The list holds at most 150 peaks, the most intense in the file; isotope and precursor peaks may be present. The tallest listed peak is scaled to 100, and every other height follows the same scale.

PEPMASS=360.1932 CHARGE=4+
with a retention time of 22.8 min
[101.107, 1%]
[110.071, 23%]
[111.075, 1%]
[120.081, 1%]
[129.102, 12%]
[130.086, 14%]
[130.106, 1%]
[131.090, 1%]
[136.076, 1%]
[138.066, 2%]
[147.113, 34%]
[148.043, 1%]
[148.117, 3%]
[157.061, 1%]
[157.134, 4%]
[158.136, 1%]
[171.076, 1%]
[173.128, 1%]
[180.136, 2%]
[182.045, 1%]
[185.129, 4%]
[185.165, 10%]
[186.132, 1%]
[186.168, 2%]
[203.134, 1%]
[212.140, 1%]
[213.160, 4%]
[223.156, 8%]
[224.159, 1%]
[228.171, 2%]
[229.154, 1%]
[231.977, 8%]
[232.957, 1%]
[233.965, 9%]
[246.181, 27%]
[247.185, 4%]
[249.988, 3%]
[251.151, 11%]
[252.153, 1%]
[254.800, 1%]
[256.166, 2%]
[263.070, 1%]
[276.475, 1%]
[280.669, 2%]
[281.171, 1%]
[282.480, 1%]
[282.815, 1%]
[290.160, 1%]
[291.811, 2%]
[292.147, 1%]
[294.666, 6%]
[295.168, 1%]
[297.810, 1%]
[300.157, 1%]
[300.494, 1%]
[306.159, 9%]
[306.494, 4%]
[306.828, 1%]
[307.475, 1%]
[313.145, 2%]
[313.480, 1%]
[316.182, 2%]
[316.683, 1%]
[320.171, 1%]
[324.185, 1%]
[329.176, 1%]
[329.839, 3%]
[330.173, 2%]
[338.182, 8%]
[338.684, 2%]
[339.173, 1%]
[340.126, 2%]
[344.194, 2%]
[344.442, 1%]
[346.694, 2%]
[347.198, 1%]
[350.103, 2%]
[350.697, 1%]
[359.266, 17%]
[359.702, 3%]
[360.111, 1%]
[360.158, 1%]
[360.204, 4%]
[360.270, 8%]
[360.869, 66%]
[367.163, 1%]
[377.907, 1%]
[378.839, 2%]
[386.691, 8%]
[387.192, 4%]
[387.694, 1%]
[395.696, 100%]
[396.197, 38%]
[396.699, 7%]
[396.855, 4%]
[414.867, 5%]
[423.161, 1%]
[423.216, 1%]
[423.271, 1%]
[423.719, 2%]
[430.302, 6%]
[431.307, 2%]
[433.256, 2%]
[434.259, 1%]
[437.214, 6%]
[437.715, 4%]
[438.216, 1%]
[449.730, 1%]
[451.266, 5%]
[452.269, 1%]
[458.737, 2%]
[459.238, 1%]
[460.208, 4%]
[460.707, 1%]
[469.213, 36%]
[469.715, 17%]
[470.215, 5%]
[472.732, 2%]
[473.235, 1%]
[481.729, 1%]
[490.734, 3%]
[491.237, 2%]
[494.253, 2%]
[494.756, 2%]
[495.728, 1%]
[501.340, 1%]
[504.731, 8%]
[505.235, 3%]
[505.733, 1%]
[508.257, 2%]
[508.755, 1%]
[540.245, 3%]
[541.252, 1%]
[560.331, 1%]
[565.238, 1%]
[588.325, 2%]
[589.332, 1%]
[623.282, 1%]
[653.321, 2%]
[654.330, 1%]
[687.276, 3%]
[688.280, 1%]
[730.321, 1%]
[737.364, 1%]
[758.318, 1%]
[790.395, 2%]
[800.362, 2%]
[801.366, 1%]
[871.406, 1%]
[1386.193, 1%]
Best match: HLSIHSDM[Oxidation]AAIVK
Chance of being right: 99%
Mods: oxidation on M8 | Formula: C62H104N18O19S | Calculated monoisotopic mass: 1436.7446 Da | Error: -0.6 ppm | Share of listed intensity explained: 67% | Cleavages seen: 10 of 12 | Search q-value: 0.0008 | Protein: Segment polarity protein dishevelled homolog DVL-3 (DVL3, Q92997) | Location: 405-417 | Precursor neutral mass: 1436.744 Da | Order not shown by the fragments: H1-L2, S6-D7
What each peak is: y1 (147.113), y2 (246.181), y3++ (180.136), y4 (430.302), y5 (501.340), y9++ (494.253), y9+++ (329.839), b2 (251.151), b3 (338.182), b4 (451.266), b5 (588.325), b5++ (294.666), b7++ (395.696), b8++ (469.213), b8+++ (313.145), b9++ (504.731), y1-H2O (129.102), y1-NH3 (130.086), y2-H2O (228.171), y2-NH3 (229.154), y6-NH3++ (316.182), b3-H2O (320.171), b4-H2O (433.256), b6-H2O++ (329.176), b7-H2O++ (386.691), b8-H2O++ (460.208), b9-H2O++ (495.728), a2 (223.156), a4 (423.271), a5 (560.331), prec-CH4SO++++ (344.194), AI-CO internal (157.134), AI internal (185.129), IV-CO internal (185.165), IV internal (213.160), AAI internal (256.166), DM[Oxidation] internal (263.070), HSD internal (340.126), SDM[Oxidation] internal (350.103), K immonium (101.107), H immonium (110.071), H immonium M+1 (111.075), y1-H2O M+1 (130.106), y1-NH3 M+1 (131.090), y1 M+1 (148.117), AI-CO internal M+1 (158.136), AI internal M+1 (186.132), IV-CO internal M+1 (186.168), a2 M+1 (224.159), y2 M+1 (247.185), b2 M+1 (252.153), b5++ M+1 (295.168), b8+++ M+1 (313.480), y6-NH3++ M+1 (316.683), y9+++ M+1 (330.173), prec-CH4SO++++ M+1 (344.442), b7-H2O++ M+1 (387.192), b7-H2O++ M+2 (387.694), b7++ M+1 (396.197), b7++ M+2 (396.699), y4 M+1 (431.307), b4-H2O M+1 (434.259), b4 M+1 (452.269), b8-H2O++ M+1 (460.707), b8++ M+1 (469.715), b8++ M+2 (470.215), b9++ M+1 (505.235), b9++ M+2 (505.733), b5 M+1 (589.332)

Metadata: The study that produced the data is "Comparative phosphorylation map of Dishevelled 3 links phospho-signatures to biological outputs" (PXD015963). The biological material was derived from Homo sapiens. The sample: strain: HEK293T; material: cells, anti-FLAG immunoprecipitate (DVL3 gel band); genotype: FLAG-DVL3 overexpression; treatment: PKCδ co-expression; extract: unenriched digest. Protease: trypsin. Recorded with HCD fragmentation (instrument: LTQ Orbitrap Elite).